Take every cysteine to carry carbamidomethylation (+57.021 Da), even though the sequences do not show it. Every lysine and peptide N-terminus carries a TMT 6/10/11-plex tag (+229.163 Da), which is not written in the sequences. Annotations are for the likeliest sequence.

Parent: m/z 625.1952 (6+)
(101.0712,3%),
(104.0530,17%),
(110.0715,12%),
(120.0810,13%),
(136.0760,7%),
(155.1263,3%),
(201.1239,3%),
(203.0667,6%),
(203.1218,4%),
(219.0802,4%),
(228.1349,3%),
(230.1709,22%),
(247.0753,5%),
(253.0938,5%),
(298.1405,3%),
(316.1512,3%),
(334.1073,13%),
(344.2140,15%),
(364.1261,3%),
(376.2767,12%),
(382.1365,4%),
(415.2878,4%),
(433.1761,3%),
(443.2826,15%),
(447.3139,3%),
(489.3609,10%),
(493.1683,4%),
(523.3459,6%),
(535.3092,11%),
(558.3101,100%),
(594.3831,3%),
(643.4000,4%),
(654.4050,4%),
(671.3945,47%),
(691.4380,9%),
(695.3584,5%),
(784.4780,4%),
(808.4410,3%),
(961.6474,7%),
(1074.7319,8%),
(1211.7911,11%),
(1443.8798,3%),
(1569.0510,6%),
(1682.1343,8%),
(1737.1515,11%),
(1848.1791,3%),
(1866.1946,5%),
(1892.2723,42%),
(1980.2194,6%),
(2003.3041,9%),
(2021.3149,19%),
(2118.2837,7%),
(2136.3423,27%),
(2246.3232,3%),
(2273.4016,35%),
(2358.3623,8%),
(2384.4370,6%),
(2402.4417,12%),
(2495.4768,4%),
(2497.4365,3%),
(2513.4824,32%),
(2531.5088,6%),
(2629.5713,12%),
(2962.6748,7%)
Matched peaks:
* 101.07 = imm(Q)
* 104.05 = imm(M)
* 110.07 = imm(H)
* 201.12 = LS internal
* 203.07 = SD internal
* 219.08 = DM-CO internal
* 228.13 = VQ internal
* 230.17 = tag ion
* 247.08 = DM internal
* 253.09 = HD internal
* 298.14 = LSD-H2O internal
* 316.15 = LSD internal
* 334.11 = SDM internal
* 344.21 = b1
* 364.13 = EHD-H2O internal
* 376.28 = y1
* 382.14 = EHD internal
* 415.29 = a2
* 433.18 = SDMV internal
* 443.28 = b2
* 489.36 = y2
* 558.31 = b3
* 643.40 = a4
* 671.39 = b4
* 784.48 = b5
* 961.65 = y4
* 1074.73 = y5
* 1211.79 = y6
* 1569.05 = y7
* 1682.13 = y8
* 1892.27 = y10
* 2003.30 = y11-H2O
* 2021.31 = y11
* 2136.34 = y12
* 2273.40 = y13
* 2384.44 = y14-H2O
* 2402.44 = y14
* 2513.48 = y15-NH3
* 2629.57 = y16
* 2962.67 = y19
Putative IDs:
1. NVDLLSDMVQEHDEPILKHLKDIK: 99%
Elemental formula: C156[13C]16H285N37[15N]4O48S
Error: +0.4 ppm
Share of listed intensity explained: 81%
Cleavages seen: 18 of 23
Measured neutral mass: 3745.128 Da
Order taken from the database: S6-M8, V9-Q10, P15-I16, K21-D22

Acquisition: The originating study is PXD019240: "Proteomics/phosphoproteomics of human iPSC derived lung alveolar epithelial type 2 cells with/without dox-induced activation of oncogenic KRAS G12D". organism=Homo sapiens. The sample: strain: iPSC line with NKX2-1 GFP and SFTPC tdTomato reporters; material: iPSC-derived alveolar epithelial type 2 cells; genotype: doxycycline-inducible KRAS G12D in AAVS1; extract: whole proteome; tmt mix: doxycycline vs vehicle. Proteolysis was carried out with trypsin. Instrument | Q Exactive HF-X. Fragment peaks have been charge-reduced to 1+ wherever their charge could be determined.